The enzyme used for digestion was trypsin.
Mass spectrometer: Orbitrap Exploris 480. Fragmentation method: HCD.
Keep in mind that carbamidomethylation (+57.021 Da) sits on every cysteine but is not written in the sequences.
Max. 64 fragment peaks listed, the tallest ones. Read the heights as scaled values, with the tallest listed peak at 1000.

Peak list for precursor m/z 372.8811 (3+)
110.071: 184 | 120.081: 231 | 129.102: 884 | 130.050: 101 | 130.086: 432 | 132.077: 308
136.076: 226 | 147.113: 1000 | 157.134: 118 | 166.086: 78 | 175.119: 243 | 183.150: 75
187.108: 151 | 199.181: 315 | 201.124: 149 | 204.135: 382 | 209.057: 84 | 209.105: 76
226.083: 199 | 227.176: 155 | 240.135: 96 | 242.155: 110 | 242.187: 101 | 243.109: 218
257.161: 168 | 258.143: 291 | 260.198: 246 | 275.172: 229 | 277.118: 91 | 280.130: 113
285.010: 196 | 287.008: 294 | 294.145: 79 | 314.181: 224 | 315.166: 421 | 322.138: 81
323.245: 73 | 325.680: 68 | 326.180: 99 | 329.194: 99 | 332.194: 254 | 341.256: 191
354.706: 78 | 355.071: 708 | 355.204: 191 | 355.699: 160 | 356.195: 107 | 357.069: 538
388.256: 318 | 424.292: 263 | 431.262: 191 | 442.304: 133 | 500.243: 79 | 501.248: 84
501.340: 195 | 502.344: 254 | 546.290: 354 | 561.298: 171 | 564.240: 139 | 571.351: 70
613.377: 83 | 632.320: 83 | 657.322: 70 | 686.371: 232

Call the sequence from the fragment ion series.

The neutral mass calculated from the precursor m/z 372.8811 and charge 3+ is 1115.621 Da.

Series: y; read from: C-terminus; start: water plus a proton (19.018):
y1 147.113: +128.095 = K
y2 204.135: +57.022 = G
y3 332.194: +128.059 = Q
y4 431.262: +99.068 = V
y5 546.290: +115.028 = D
MH+ exceeds the last y ion by 570.34, corresponding to a stretch of undetermined residues

b series read N-terminus first; origin at a proton (1.007):
b2 242.187: +241.180 = tentatively K + L/I, order unknown
b3 341.256: +99.069 = V
b4 442.304: +101.048 = T
b5 571.351: +129.047 = E
b6 686.371: +115.020 = D

That gives (241.180 Da)VTEDVQGK; these steps do not settle the rest.

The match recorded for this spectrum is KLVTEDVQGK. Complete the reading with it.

241.180 Da is KL, whose residues add up to 241.179.
Total: 1115.619 Da calculated, 1115.621 Da from the precursor.

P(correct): 99%
Explained peaks:
147.113 → y(1)
204.135 → y(2)
332.194 → y(3)
431.262 → y(4)
546.290 → y(5)
242.187 → b(2)
341.256 → b(3)
442.304 → b(4)
571.351 → b(5)
686.371 → b(6)
129.102 → y(1)-H2O
130.086 → y(1)-NH3
187.108 → y(2)-NH3
314.181 → y(3)-H2O
315.166 → y(3)-NH3
657.322 → y(6)-H2O
323.245 → b(3)-H2O
424.292 → b(4)-H2O